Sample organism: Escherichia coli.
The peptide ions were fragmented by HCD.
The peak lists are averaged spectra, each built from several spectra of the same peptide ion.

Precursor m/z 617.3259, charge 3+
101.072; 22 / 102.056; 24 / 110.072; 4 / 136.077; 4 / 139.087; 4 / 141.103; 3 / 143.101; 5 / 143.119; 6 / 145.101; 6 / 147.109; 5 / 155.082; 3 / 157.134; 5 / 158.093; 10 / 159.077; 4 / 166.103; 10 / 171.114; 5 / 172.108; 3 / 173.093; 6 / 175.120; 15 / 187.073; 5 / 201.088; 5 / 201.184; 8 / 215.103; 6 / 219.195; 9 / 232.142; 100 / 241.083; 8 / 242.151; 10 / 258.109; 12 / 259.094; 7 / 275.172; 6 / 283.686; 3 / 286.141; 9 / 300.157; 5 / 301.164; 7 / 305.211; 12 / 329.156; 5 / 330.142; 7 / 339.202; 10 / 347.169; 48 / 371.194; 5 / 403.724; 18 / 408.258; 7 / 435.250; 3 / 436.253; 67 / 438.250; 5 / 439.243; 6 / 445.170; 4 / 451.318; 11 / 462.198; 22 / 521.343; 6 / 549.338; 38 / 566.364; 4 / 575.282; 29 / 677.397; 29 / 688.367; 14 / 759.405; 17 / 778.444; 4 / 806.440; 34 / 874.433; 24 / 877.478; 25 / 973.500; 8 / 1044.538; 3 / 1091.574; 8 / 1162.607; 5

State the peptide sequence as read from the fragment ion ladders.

The precursor is at m/z 617.3259, its charge is 3+, and its neutral mass is 1848.956 Da.

For the y series, read from the C-terminus and start from water plus a proton (19.018):
y1 175.120: +156.102 = R
y2 232.142: +57.022 = G
y3 347.169: +115.027 = a mass that would fit D
y4 462.198: +115.029 = D
y5 575.282: +113.084 = L/I
y6 688.367: +113.085 = L/I
y7 759.405: +71.038 = A
y8 874.433: +115.028 = D
y9 973.500: +99.067 = V
y10 1044.538: +71.038 = A
From the final y ion to the whole peptide (MH+): 805.43 = an unread stretch

b ladder, read from the N-terminal end, beginning with a proton (1.007):
b1 436.253: +435.246 = M with the terminal +304.21
b2 549.338: +113.085 = L/I
b3 677.397: +128.059 = Q
b4 806.440: +129.043 = E
b5 877.478: +71.038 = A
b7 1091.574: +214.096 = a gap consistent with D + V
b8 1162.607: +71.033 = A

That gives (itraq8)-MLQEAVDALLD<gap 115.027>GR; these steps do not settle the rest. Any L could be I.

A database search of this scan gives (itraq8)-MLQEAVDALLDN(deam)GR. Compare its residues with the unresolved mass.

115.027 Da is N(deam), whose residues add up to 115.027.
The whole peptide comes to 1848.956 Da, against 1848.956 measured.

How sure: almost certain, 99%
Annotation: 175.120: y(1) | 232.142: y(2) | 347.169: y(3) | 462.198: y(4) | 575.282: y(5) | 688.367: y(6) | 759.405: y(7) | 874.433: y(8) | 973.500: y(9) | 1044.538: y(10) | 436.253: b(1) | 549.338: b(2) | 677.397: b(3) | 806.440: b(4) | 877.478: b(5) | 1091.574: b(7) | 1162.607: b(8) | 158.093: y(1)-NH3 | 329.156: y(3)-H2O | 330.142: y(3)-NH3 | 445.170: y(4)-NH3 | 408.258: a(1) | 521.343: a(2) | 778.444: a(4) | 143.119: int AV-CO | 159.077: int DA-CO | 171.114: int AV | 173.093: int EA-CO | 187.073: int DA | 201.088: int EA | 215.103: int VD | 242.151: int LQ | 258.109: int QE | 286.141: int AVD | 300.157: int EAV | 371.194: int LQE | 101.072: imm(Q) | 102.056: imm(E) | 305.211: tag ion